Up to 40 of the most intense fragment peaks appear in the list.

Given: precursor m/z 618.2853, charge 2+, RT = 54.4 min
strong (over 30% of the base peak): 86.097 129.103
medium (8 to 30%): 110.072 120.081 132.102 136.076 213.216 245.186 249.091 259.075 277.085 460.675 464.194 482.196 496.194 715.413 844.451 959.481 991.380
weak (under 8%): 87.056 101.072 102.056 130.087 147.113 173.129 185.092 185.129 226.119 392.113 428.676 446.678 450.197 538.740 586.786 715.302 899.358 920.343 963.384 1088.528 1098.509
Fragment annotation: 86.10 -> imm(L/I), 460.68 -> b7^2, 496.19 -> b8^2, 132.10 -> y1, 991.38 -> b8, 959.48 -> y8, 249.09 -> a2, 245.19 -> y2, 277.09 -> b2, 259.08 -> b2-18, 844.45 -> y7, 715.41 -> y6, 102.06 -> imm(E), 392.11 -> b3, 963.38 -> a8, 920.34 -> b7, 185.13 -> int. AL, 1088.53 -> y9, 87.06 -> imm(N)
Matches:
1. M[+15.9949]EDEERNALL	0.99
Chemical formula: C49H82N14O21S
Theoretical neutral mass: 1234.5500 Da
Cleavages seen: 7 of 9
Source protein: U5 small nuclear ribonucleoprotein 200 kDa helicase (SNRNP200, O75643)
Position in protein: 1988-1997
Protein's organism: Homo sapiens
Stretches of unproven order: E5-N7

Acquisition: Species sampled: Homo sapiens. Experimental condition: strain: HAP1; material: cultured cells; extract: HLA class I immunopeptides (W6/32 immunoprecipitation). Protease digestion: not performed. Mass spectrometer Q Exactive HF, fragmentation HCD.